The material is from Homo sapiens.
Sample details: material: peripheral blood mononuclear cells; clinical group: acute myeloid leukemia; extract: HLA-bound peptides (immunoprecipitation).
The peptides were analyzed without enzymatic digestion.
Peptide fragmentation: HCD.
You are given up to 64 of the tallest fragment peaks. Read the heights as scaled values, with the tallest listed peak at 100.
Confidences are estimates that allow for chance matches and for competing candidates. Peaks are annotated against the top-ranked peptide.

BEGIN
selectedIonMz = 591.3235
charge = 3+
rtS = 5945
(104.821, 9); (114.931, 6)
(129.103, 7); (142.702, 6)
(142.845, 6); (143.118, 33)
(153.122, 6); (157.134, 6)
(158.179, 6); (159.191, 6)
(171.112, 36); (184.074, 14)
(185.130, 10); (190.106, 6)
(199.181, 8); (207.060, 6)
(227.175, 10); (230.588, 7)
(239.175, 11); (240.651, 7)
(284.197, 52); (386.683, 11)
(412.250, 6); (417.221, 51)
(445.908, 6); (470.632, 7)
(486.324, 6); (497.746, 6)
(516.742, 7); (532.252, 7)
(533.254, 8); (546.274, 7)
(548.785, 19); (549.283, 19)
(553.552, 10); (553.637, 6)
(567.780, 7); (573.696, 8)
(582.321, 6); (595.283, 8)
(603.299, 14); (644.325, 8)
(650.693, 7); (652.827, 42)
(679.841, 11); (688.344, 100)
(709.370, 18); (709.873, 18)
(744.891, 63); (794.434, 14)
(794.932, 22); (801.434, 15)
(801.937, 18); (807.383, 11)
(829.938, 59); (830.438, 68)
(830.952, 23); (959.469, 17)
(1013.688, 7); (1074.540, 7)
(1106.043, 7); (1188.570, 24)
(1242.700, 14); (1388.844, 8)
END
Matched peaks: y12²⁺ at 688.344, y15²⁺+i at 830.438, y13²⁺ at 744.891, y15²⁺ at 829.938, b3 at 284.197, y4 at 417.221, y11²⁺ at 652.827, b2 at 171.112, a2 at 143.118, y10-NH3 at 1188.570, y14²⁺+i at 801.937, y14²⁺ at 801.434, y10²⁺ at 603.299, y7 at 807.383, y12-NH3²⁺ at 679.841, int LA at 185.130, int LL at 227.175, int LL-CO at 199.181, y11-NH3²⁺ at 644.325, y5 at 532.252, y9²⁺ at 546.274, int LA-CO at 157.134
Rank 1: LGLLAVNQRFQDNGRA (confident, 99%)
Modified residues: none
Calculated mass: 1770.9489 Da
Protein's organism: Homo sapiens
Precursor neutral mass: 1770.949 Da